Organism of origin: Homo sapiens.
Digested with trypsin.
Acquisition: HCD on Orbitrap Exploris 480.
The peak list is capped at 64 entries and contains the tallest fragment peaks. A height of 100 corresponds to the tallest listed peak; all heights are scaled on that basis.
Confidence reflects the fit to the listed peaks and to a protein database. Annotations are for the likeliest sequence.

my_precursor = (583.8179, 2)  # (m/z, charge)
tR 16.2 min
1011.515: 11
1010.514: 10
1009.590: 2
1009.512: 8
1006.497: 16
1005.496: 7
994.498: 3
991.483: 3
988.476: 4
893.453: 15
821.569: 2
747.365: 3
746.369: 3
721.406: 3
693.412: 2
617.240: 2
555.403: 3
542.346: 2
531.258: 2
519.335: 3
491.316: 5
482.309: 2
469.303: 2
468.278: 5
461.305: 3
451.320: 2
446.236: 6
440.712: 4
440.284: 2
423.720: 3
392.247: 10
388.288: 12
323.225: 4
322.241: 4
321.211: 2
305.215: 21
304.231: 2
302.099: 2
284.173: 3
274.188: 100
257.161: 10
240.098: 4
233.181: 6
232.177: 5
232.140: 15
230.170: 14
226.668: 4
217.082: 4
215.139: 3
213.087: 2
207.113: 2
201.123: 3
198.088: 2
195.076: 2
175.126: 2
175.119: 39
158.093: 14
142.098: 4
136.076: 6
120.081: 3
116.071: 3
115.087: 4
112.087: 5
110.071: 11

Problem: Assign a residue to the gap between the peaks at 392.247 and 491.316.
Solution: For a gap of 99.069, the match is valine (V), with residue mass 99.068.

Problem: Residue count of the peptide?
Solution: Its length is 8 residues.

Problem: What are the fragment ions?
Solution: {"y1": 175.12, "y2": 274.19, "y4": 446.24, "b1": 392.25, "b2": 491.32, "b4": 721.41, "b6": 893.45, "y1-17": 158.09, "y2-17": 257.16, "a4": 693.41, "int VT": 201.12, "int EGD": 302.10, "Imm-R-17": 112.09, "whole tag": 305.22}

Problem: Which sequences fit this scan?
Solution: (tmtpro)-SVTEGDVR
Estimated probability: 0.95

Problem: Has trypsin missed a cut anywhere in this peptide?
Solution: Missed sites: 0.

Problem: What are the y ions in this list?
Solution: y1, y2 and y4.